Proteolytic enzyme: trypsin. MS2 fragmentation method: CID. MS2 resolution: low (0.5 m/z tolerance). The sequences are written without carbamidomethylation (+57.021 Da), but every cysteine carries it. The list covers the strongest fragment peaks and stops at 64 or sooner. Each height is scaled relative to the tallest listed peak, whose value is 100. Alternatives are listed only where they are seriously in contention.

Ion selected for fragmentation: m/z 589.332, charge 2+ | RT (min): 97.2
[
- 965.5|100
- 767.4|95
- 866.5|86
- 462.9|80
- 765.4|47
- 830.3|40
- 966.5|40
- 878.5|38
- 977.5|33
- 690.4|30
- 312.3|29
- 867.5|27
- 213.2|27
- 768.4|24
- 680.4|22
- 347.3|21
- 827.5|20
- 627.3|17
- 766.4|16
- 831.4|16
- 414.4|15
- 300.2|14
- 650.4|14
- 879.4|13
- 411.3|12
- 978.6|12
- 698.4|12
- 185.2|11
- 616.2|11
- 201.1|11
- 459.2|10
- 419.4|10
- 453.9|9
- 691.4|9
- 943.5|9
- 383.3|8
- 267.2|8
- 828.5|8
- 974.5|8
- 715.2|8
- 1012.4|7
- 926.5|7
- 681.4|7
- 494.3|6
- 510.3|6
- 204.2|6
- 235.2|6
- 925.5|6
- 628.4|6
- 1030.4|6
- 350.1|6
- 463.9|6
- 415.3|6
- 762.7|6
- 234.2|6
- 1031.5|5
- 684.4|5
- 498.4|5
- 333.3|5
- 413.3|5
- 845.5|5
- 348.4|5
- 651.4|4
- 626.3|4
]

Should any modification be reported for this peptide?
Nope.

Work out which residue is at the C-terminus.
K, lysine.

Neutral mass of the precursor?
The neutral mass is 1176.649 Da, from (m/z − 1.00728) × 2.

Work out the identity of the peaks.
204.2 y2, 333.3 y3, 680.4 y6, 767.4 y7, 866.5 y8, 965.5 y9, 213.2 b2, 312.3 b3, 411.3 b4, 498.4 b5, 627.3 b6, 698.4 b7, 845.5 b8, 974.5 b9, 827.5 b8-H2O, 185.2 a2, 383.3 a4, 628.4 b6 M+1, 681.4 y6 M+1, 768.4 y7 M+1, 867.5 y8 M+1, 966.5 y9 M+1

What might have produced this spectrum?
#1 VLVVSEAFEGK (confidence 90%)

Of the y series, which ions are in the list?
y2, y3, y6, y7, y8 and y9.

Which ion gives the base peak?
The identity of the m/z 965.5 peak is y9: the last 9 residues (VVSEAFEGK), charge 1+.